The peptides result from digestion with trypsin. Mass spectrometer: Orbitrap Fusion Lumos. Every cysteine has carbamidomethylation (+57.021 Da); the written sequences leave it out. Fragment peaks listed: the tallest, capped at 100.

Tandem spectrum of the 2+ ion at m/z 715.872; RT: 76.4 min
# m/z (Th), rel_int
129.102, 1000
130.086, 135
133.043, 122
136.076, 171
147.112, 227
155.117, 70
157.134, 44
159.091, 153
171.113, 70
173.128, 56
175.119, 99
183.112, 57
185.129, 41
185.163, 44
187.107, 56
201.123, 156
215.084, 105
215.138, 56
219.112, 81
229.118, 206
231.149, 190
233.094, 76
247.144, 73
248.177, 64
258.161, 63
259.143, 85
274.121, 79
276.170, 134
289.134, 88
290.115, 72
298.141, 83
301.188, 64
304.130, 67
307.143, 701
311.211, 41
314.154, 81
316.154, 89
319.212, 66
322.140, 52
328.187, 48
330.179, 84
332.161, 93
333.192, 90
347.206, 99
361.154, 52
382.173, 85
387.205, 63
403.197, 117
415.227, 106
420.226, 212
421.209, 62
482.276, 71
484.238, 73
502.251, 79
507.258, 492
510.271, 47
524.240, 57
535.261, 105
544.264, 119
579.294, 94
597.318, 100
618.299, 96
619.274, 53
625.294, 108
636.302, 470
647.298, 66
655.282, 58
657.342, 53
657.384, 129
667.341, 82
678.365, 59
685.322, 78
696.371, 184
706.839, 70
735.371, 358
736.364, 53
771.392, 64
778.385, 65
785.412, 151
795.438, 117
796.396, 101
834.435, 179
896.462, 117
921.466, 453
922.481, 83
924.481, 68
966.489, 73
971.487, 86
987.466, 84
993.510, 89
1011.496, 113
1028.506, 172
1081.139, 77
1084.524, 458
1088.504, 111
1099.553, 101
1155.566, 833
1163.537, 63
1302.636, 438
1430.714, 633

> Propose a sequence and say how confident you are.
- KFAYSVVESLCK (firm)

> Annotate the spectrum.
y1-18 129.102, y10 1155.566, y2 307.143, y4 507.258, y5 636.302, y9 1084.524, y8 921.466, y11 1302.636, y6 735.371, y1 147.112, y3 420.226, internal VE 229.118, b6 696.371, y7 834.435, Y immonium 136.076, internal SL 201.123, y1-17 130.086, b2 276.170, C(cam) immonium 133.043, y3-17 403.197, b7 795.438, b3 347.206, b5-18 579.294, b9-18 993.510, y2-18 289.134, b2-17 259.143, internal FAY 382.173, b3-17 330.179, internal FA 219.112, internal LC 274.121, y2-17 290.115, a4 482.276, b8 924.481, internal AYS-18 304.130, a3 319.212, a2 248.177, b2-18 258.161, internal AYSV 421.209, b6-18 678.365, internal SL-18 183.112, internal SL-28 173.128, internal SV 187.107, y5-17 619.274, internal SLC 361.154, internal AYS 322.140, internal VVE 328.187, b4 510.271

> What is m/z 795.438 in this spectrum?
The annotation at m/z 795.438 is b7, which stands for the first 7 residues (KFAYSVV), charge 1+.